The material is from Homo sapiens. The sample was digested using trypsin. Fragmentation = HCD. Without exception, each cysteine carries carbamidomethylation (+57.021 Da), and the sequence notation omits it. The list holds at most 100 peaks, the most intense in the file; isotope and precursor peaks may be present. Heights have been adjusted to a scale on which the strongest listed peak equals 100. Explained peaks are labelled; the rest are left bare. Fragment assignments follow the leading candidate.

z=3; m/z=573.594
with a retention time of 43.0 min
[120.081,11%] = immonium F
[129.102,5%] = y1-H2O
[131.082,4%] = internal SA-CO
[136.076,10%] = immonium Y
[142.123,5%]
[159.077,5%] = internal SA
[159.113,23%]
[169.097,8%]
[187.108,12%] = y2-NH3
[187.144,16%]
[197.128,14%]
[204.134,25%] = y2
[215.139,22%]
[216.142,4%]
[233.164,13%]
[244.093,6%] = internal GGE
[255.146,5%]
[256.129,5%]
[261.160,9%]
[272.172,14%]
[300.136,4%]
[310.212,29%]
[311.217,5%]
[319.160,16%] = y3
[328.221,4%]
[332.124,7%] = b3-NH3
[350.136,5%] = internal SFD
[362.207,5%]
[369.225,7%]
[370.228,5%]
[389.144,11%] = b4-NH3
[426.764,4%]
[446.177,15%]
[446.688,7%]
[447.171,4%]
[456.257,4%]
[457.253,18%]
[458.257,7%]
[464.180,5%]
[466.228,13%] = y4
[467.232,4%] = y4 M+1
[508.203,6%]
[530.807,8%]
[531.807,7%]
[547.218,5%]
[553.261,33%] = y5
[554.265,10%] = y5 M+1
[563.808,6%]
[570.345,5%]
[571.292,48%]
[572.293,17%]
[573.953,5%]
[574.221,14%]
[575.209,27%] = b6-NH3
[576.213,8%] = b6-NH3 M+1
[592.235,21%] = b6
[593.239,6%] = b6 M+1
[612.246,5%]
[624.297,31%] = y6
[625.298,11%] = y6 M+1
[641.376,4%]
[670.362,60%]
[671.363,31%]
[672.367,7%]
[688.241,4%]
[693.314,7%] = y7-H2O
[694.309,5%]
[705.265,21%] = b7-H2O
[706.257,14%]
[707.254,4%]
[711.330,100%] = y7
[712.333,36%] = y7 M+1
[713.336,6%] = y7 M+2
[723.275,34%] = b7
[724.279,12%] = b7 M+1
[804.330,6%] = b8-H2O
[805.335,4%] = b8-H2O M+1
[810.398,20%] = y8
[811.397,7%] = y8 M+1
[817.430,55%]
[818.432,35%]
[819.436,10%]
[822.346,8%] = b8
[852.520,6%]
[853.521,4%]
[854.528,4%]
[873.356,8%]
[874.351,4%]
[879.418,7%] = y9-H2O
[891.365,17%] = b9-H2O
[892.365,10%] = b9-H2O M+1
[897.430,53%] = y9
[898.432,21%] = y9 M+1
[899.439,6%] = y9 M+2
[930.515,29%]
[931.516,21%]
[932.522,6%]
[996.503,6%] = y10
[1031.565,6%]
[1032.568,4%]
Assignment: QGYGGEMVSVSASFDGK (0.99)
PTMs: none | Chemical formula: C73H111N19O27S | Monoisotopic mass: 1717.7618 Da | Matched intensity: 48% | Protein's organism: Homo sapiens